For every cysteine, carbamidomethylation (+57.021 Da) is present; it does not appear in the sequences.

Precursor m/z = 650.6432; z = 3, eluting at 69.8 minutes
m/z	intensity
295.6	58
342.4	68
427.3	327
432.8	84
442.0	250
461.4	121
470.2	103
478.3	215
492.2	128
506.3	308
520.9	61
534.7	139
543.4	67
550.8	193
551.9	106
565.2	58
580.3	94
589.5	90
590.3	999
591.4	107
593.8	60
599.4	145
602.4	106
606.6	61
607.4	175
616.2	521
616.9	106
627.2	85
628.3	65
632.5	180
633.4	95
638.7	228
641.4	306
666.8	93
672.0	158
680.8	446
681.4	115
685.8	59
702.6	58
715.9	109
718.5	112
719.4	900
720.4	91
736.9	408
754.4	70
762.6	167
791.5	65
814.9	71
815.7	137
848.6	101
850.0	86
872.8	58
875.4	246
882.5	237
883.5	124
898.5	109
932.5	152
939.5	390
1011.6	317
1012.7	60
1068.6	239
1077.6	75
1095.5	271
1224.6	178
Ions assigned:
427.3 y3
590.3 y4
719.4 y5
882.5 y6
442.0 y6(2+)
939.5 y7
580.3 y9(2+)
736.9 y12(2+)
478.3 b4
791.5 b7
848.6 b8
1011.6 b9
506.3 b9(2+)
1068.6 b10
534.7 b10(2+)
616.2 b11(2+)
680.8 b12(2+)
762.6 b13(2+)
850.0 y14-H2O(2+)
898.5 y15-H2O(2+)
607.4 b11-H2O(2+)
672.0 b12-H2O(2+)
591.4 y4 iso1
720.4 y5 iso1
1012.7 b9 iso1
Best candidate: K(+8.01)PPFPTDGYGYEYNQR(+10.01)
Confidence: 0.99
Lower-ranked matches: none close
Mods: a heavy SILAC label on K1 and a heavy SILAC label on R16; Calculated monoisotopic mass: 1948.9074 Da; Precursor error: +0.2 ppm; Explained intensity: 61%; Bonds covered: 8 of 15; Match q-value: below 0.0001; Observed mass: 1948.908 Da; Residues whose order the peaks leave open: K1-F4, P5-D7, N14-R16

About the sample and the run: The sample was obtained from Staphylococcus aureus subsp. aureus str. Newman. For digestion, trypsin was used. Which fragmentation method? CID. The fragment scans are low resolution (about ±0.5 m/z).